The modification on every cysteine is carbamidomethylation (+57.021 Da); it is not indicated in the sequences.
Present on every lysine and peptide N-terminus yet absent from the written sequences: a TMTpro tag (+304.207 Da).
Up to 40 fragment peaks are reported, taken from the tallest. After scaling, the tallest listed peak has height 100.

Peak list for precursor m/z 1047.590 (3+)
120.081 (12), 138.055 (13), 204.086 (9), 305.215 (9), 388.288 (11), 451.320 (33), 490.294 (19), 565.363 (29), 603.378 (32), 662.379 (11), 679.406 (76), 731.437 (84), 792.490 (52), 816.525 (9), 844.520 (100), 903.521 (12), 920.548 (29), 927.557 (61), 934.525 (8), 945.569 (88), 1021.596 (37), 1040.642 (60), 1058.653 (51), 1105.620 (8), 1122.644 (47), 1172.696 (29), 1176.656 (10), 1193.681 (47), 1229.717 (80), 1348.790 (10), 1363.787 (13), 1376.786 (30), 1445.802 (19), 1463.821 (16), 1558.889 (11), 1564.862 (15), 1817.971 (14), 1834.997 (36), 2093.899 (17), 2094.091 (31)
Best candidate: GQIQITINGFSISNGLATTQINNK
ID confidence: 99%
PTMs: only the fixed ones
Formula: C125[13C]14H232N34[15N]4O43
Calculated mass: 3139.7487 Da
Explained intensity: 93%
Order not shown by the fragments: G1-Q2, S13-N14
Ions assigned: 120.081 F immonium | 305.215 tag ion | 451.320 y1 | 490.294 b2 | 565.363 y2 | 603.378 b3 | 662.379 y3-NH3 | 679.406 y3 | 731.437 b4 | 792.490 y4 | 816.525 a5 | 844.520 b5 | 903.521 y5-NH3 | 920.548 y5 | 927.557 b6-H2O | 945.569 b6 | 1021.596 y6 | 1040.642 b7-H2O | 1058.653 b7 | 1105.620 y7-NH3 | 1122.644 y7 | 1172.696 b8 | 1176.656 y8-NH3 | 1193.681 y8 | 1229.717 b9 | 1348.790 a10 | 1363.787 y10 | 1376.786 b10 | 1445.802 b11-H2O | 1463.821 b11 | 1558.889 b12-H2O | 1564.862 y12 | 1817.971 b15-NH3 | 1834.997 b15

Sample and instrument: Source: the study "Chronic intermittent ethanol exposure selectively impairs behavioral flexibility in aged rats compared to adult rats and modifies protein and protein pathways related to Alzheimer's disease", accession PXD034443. Species sampled: Rattus norvegicus. Sample details: material: hippocampus; time: young adult (8 weeks old at start); tmt mix: ethanol gavage and water gavage rats; fraction: 18. The sample was digested using trypsin. Source instrument: Q Exactive HF.